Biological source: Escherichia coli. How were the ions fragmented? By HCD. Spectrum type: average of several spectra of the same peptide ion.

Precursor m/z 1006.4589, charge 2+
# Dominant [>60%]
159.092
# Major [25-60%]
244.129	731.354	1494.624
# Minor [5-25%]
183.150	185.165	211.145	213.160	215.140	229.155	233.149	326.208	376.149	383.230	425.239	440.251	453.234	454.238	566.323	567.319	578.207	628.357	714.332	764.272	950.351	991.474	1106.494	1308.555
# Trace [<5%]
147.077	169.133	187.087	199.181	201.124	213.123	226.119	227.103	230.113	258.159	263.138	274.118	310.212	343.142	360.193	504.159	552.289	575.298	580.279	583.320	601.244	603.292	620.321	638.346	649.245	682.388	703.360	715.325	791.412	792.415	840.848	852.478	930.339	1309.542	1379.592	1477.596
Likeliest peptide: LPMNFQPYDSDADWVIT [confident, 99%]
PTMs: none
Cleavages seen: 9 of 16
From protein: Agmatinase (speB, P60651)
Protein's organism: Escherichia coli
Order not fixed by the main ion series: L1-P2, M3-F5, P7-Y8, S10-D11, W14-V15, I16-T17
Fragment matches:
233.149,y(2)
211.145,b(2)
603.292,b(5)
731.354,b(6)
991.474,b(8)
1106.494,b(9)
1308.555,b(11)
1379.592,b(12)
1494.624,b(13)
215.140,y(2)-H2O
714.332,b(6)-NH3
1477.596,b(13)-NH3
183.150,a(2)
575.298,a(5)
703.360,a(6)
185.165,int(VI-CO)
213.160,int(VI)
226.119,int(QP)
343.142,int(PMN)
376.149,int(PYD)
578.207,int(PYDSD)
649.245,int(PYDSDA)
715.325,int(PMNFQP)
159.092,W immonium
1309.542,b(11) isotope